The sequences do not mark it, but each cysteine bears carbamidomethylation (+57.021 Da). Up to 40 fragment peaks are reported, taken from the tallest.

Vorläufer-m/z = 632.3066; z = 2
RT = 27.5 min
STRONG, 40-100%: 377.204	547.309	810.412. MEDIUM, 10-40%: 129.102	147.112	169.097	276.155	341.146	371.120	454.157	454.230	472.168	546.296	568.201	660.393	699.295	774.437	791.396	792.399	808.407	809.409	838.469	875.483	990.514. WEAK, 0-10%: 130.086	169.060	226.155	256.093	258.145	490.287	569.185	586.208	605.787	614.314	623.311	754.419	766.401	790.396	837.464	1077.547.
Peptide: EGSDTNIGITEK
Confidence: 99%
PTMs: none; Precursor error: -0.3 ppm; Explained intensity: 60%; Species: Pisum sativum; Residues the ladder does not order: E1-G2
Labelled peaks: 129.102 = y1-H2O; 130.086 = y1-NH3; 147.112 = y1; 169.060 = b2-H2O; 256.093 = b3-H2O; 258.145 = y2-H2O; 276.155 = y2; 371.120 = b4-H2O; 377.204 = y3; 472.168 = b5-H2O; 490.287 = y4; 547.309 = y5; 586.208 = b6-H2O; 660.393 = y6; 699.295 = b7-H2O; 774.437 = y7; 875.483 = y8; 990.514 = y9; 1077.547 = y10

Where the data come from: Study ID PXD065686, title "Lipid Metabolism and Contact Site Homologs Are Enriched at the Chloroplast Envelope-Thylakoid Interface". The biological material was derived from Lathyrus oleraceus. Sample details: material: chloroplast membrane fraction; extract: sucrose gradient membrane fraction, in-gel tryptic digest. Digestion of the proteins employed trypsin. Instrument used: Orbitrap Eclipse.